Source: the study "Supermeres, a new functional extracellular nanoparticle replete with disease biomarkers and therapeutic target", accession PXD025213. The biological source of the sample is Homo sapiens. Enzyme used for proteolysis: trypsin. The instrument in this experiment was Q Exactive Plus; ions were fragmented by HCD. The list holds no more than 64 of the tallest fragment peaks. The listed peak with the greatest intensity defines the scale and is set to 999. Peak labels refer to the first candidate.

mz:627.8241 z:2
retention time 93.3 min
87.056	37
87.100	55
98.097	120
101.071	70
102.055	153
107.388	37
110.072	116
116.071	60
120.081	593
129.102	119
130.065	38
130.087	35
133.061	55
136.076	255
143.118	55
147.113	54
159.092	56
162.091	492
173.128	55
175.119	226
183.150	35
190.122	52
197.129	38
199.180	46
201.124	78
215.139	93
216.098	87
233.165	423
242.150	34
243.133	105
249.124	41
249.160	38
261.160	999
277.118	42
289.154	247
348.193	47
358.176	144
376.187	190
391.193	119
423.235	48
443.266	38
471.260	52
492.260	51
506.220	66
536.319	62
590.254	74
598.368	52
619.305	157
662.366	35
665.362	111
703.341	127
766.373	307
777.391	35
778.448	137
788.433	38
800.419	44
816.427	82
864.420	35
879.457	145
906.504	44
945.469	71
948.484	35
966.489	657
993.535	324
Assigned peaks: 175.12 (y1 +R), 391.19 (y3 +ES), 506.22 (y4 +D), 619.31 (y5 +L), 766.37 (y6 +F), 879.46 (y7 +L), 966.49 (y8 +S), 289.15 (b2 +(+26)-VY), 376.19 (b3 +S), 948.48 (y8-H2O), 358.18 (b3-H2O), 471.26 (b4-H2O), 98.10 (a1), 261.16 (a2), 348.19 (a3), 173.13 (int(SL-CO)), 201.12 (int(SL)), 102.06 (immonium E), 120.08 (immonium F), 136.08 (immonium Y)
Best candidate: (+26)-VYSLFLDESR
Conf.: 70%
Not ruled out: none close